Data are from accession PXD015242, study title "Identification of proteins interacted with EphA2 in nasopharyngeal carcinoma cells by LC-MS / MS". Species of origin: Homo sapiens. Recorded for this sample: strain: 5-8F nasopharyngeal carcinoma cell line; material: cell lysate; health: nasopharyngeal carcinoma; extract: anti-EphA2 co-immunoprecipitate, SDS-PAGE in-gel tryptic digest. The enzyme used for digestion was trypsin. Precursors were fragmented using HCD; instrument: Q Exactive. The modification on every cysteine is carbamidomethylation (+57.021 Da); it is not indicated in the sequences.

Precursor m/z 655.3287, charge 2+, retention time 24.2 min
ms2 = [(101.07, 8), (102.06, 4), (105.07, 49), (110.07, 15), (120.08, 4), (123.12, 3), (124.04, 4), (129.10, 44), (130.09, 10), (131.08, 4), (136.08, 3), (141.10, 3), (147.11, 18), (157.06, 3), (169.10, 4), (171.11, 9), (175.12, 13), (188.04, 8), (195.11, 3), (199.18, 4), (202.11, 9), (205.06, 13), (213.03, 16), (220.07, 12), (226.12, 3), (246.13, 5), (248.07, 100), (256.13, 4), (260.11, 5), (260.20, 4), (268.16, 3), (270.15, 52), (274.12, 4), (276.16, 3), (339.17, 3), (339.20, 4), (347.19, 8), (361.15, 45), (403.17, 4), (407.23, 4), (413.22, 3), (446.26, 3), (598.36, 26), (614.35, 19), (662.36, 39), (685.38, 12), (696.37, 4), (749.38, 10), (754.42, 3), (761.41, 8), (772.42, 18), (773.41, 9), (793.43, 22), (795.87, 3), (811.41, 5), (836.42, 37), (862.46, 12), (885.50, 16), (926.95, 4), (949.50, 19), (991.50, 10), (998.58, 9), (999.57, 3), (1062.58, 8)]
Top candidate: SCLLSSPGTM(+15.99)LK (very high)
Mods: oxidation on M10
Chemical formula: C54H96N14O19S2
Precursor mass error: +0.8 ppm
Backbone bonds with an ion: 8 of 11
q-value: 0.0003
Source protein: Probable ATP-dependent RNA helicase DHX37 (DHX37, Q8IY37)
Residues: 1082-1093
Order taken from the database: S1-C2, P7-T9
Fragment annotation:
147.11 → y1
260.20 → y2
407.23 → y3
662.36 → y6
749.38 → y7
836.42 → y8
949.50 → y9
1062.58 → y10
248.07 → b2
361.15 → b3
129.10 → y1-H2O
130.09 → y1-NH3
598.36 → y6-CH4SO
685.38 → y7-CH4SO
772.42 → y8-CH4SO
885.50 → y9-CH4SO
998.58 → y10-CH4SO
220.07 → a2
256.13 → internal PGT